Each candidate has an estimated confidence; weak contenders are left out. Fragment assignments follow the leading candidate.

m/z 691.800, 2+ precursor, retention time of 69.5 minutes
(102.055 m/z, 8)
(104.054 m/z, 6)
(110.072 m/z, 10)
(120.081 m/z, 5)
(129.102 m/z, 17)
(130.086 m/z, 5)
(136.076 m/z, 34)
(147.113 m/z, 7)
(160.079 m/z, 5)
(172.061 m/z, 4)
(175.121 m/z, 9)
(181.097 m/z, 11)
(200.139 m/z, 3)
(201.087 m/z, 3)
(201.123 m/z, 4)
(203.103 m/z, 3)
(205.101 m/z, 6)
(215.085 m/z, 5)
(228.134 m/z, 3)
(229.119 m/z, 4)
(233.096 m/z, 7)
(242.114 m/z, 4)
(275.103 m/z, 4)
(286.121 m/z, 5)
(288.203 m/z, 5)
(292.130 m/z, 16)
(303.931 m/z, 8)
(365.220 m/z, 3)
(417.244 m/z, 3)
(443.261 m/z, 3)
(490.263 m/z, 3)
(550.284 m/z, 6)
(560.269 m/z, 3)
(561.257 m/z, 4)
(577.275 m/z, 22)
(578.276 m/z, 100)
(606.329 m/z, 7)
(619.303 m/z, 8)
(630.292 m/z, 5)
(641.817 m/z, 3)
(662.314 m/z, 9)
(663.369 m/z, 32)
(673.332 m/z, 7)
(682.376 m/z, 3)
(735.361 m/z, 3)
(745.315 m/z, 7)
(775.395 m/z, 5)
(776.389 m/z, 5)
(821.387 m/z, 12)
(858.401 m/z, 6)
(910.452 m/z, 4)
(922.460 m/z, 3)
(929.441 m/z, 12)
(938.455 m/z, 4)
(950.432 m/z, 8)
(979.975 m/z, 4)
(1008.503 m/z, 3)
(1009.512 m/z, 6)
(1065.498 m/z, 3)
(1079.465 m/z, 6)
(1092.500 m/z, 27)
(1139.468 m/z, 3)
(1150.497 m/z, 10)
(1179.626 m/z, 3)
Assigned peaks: 175.12 y1 +R, 288.20 y2 +L, 417.24 y3 +E, 619.30 y5 +SD, 821.39 y7 +MA, 950.43 y8 +E, 1079.47 y9 +E, 1150.50 y10 +A, 233.10 b2 +MT, 215.09 b2-H2O, 286.12 b3-H2O, 205.10 a2, 102.06 immonium E, 104.05 immonium M
Sequence: MTAEEMASDELR
Confidence in the match: 99%
Modifications: none
Molecular formula: C54H91N15O23S2
Matched intensity: 18%
Backbone bonds with an ion: 8 of 11
Order taken from the database: M1-T2, M6-A7, S8-D9
Probably co-isolated: YQYAIDEYYR, 2+, precursor 692.31. Ions: 292.13 b2, 630.29 y4, 745.32 y5, 858.40 y6, 929.44 y7, 1092.50 y8

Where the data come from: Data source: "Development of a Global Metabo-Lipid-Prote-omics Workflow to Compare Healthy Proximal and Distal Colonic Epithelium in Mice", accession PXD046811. Organism: Mus musculus. Recorded for this sample: genotype: wild type; health: healthy. Cleavage enzyme: trypsin. MS2 spectra: HCD, acquired on Q Exactive HF-X.